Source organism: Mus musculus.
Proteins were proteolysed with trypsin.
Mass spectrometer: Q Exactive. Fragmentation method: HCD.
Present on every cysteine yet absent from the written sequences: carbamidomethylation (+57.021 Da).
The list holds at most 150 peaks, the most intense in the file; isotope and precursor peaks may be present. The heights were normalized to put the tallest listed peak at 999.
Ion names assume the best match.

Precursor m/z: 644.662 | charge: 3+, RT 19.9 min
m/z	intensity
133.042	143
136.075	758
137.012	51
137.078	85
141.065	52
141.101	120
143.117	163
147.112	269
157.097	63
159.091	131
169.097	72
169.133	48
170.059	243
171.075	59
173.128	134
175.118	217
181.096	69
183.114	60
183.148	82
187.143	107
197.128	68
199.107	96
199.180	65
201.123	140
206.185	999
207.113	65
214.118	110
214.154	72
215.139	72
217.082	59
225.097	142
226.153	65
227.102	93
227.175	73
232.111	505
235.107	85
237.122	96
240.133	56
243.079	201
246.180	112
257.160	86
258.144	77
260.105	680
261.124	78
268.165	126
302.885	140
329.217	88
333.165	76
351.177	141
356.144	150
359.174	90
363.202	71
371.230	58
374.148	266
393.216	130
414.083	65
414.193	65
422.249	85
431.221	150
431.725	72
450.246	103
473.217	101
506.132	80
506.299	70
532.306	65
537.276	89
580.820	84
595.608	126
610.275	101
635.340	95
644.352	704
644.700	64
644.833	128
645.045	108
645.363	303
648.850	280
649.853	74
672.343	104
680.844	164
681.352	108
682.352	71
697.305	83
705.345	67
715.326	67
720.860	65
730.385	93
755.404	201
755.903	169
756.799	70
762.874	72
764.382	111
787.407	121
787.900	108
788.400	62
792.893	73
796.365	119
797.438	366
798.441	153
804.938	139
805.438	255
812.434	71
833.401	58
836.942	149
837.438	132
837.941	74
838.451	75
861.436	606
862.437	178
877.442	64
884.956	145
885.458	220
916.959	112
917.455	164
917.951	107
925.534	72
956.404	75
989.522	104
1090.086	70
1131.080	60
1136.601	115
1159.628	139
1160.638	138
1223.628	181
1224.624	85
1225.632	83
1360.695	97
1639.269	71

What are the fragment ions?
147.112 y1 +K; 246.180 y2 +V; 393.216 y3 +M[Oxidation]; 506.299 y4 +L; 635.340 y5 +E; 764.382 y6 +E; 861.436 y7 +P; 431.221 y7²⁺; 989.522 y8 +K; 1136.601 y9 +F; 1223.628 y10 +S; 1360.695 y11 +H; 680.844 y11²⁺; 730.385 y12²⁺ +V; 787.407 y13²⁺ +N; 836.942 y14²⁺ +V; 916.959 y15²⁺ +C; 260.105 b2 +VC; 359.174 b3 +V; 473.217 b4 +N; 796.365 b7 +VHS; 329.217 y3-CH4SO; 797.438 y7-CH4SO; 925.534 y8-CH4SO; 1159.628 y10-CH4SO; 648.850 y11-CH4SO²⁺; 755.404 y13-CH4SO²⁺; 804.938 y14-CH4SO²⁺; 884.956 y15-CH4SO²⁺; 232.111 a2; 351.177 int NVH; 356.144 int PEE; 363.202 int SFK; 374.148 int CVN; 450.246 int VNVH; 715.326 int PEELM[Oxidation]V; 133.042 imm. C(cam); 431.725 y7²⁺+i; 681.352 y11²⁺+i; 755.903 y13-CH4SO²⁺+i; 798.441 y7-CH4SO+i; 805.438 y14-CH4SO²⁺+i; 837.438 y14²⁺+i; 837.941 y14²⁺+2i; 862.437 y7+i; 885.458 y15-CH4SO²⁺+i; 917.455 y15²⁺+i; 917.951 y15²⁺+2i; 1160.638 y10-CH4SO+i; 1224.624 y10+i; 1225.632 y10+2i

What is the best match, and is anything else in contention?
VCVNVHSFKPEELM[Oxidation]VK
Confidence in the match: 99%
Could also be: n/a

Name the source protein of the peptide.
Heat shock protein beta-8 (Hspb8, Q9JK92), residues 98 to 113.

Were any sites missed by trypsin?
Zero.

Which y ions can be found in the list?
y1, y2, y3, y4, y5, y6, y7, y8, y9, y10, y11, y12, y13, y14 and y15.